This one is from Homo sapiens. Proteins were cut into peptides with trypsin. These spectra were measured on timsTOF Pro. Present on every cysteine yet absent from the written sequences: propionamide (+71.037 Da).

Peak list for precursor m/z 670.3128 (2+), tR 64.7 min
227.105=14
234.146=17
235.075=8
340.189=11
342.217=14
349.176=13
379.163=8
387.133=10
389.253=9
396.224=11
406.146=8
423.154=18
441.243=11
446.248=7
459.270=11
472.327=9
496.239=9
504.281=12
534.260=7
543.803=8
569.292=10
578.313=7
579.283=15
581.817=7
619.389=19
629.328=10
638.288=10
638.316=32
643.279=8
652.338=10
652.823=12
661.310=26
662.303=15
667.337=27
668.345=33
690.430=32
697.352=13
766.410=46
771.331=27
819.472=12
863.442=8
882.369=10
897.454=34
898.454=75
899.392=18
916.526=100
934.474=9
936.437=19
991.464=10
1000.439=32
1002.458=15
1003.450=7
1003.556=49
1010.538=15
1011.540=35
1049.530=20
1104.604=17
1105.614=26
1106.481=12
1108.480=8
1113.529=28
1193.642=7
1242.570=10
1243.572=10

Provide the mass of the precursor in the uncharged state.
Take the m/z, subtract 1.00728, multiply what remains by 2, and you get 1338.611 Da.

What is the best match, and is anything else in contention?
PELTQQM(+15.99)FDSK - very strong

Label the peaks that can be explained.
227.105	b2
234.146	y2
340.189	b3
349.176	y3
441.243	b4
496.239	y4
569.292	b5
579.283	y5-CH4SO
638.316	prec-CH4SO²⁺
643.279	y5
661.310	prec-H2O²⁺
697.352	b6
771.331	y6
882.369	y7-NH3
899.392	y7
991.464	b8
1000.439	y8
1049.530	y9-CH4SO
1106.481	b9
1113.529	y9
1242.570	y10
1243.572	y10 M+1

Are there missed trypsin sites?
None were missed.

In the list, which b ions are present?
b2, b3, b4, b5, b6, b8 and b9.

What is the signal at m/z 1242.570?
That's y10 at m/z 1242.570, in other words the last 10 residues (ELTQQMFDSK), charge 1+.

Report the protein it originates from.
Tubulin beta-2A chain (TUBB2A, Q13885), residues 287 to 297; it is shared, with other genes numbering 1.